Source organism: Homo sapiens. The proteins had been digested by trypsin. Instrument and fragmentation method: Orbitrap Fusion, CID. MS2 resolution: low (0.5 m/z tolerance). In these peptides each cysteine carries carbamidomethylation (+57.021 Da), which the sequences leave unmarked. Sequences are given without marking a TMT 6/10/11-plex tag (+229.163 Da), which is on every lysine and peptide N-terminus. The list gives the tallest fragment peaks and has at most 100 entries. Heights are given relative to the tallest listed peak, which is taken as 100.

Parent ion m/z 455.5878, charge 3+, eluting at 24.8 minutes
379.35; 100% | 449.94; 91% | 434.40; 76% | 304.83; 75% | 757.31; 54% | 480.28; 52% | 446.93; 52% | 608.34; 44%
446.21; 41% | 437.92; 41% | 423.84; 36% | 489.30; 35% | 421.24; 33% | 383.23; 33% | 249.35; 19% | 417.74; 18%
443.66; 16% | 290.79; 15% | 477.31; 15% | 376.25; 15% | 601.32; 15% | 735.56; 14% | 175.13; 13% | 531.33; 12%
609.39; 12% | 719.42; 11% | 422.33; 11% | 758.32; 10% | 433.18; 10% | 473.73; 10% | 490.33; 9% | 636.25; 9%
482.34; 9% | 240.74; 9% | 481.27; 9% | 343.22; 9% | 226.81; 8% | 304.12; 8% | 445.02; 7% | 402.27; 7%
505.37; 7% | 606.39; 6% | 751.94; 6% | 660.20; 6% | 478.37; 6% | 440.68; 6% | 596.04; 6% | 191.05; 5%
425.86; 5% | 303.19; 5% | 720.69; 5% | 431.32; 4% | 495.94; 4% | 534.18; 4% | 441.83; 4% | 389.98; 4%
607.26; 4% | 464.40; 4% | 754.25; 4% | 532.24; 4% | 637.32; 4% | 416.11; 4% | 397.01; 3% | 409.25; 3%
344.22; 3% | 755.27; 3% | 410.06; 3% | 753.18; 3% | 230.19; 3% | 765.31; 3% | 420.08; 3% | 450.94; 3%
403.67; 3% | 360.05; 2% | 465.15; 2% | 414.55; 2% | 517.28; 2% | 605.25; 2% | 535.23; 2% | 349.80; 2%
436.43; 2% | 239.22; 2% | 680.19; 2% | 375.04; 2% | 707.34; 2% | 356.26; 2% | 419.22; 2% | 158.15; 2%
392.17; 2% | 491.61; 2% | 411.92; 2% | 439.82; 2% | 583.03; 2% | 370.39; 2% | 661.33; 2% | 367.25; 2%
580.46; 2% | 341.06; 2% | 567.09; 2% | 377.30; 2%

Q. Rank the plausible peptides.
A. {"LHQPEEVQR": "99%"}

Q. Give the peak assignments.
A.
| m/z | ion |
|---|---|
| 379.35 | y6++ |
| 449.94 | parent-H2O+++ |
| 304.83 | b3++ |
| 757.31 | y6+ |
| 480.28 | b2+ |
| 608.34 | b3+ |
| 417.74 | b5++ |
| 443.66 | y7++ |
| 175.13 | y1+ |
| 531.33 | y4+ |
| 609.39 | b3+ isotope |
| 758.32 | y6+ isotope |
| 473.73 | b6-NH3++ or b6-H2O++ |
| 482.34 | b6++ |
| 240.74 | b2++ |
| 481.27 | b2+ isotope |
| 343.22 | b1+ |
| 402.27 | y3+ |
| 303.19 | y2+ |
| 532.24 | y4+ isotope |

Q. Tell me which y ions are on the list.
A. y1, y2, y3, y4, y6 and y7.

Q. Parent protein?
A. Nucleoside diphosphate phosphatase ENTPD5 (ENTPD5, O75356), residues 315 to 323.

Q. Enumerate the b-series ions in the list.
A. b1, b2, b3, b5 and b6.

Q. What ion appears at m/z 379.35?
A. That peak, m/z 379.35, is y6++: the last 6 residues (PEEVQR), charge 2+.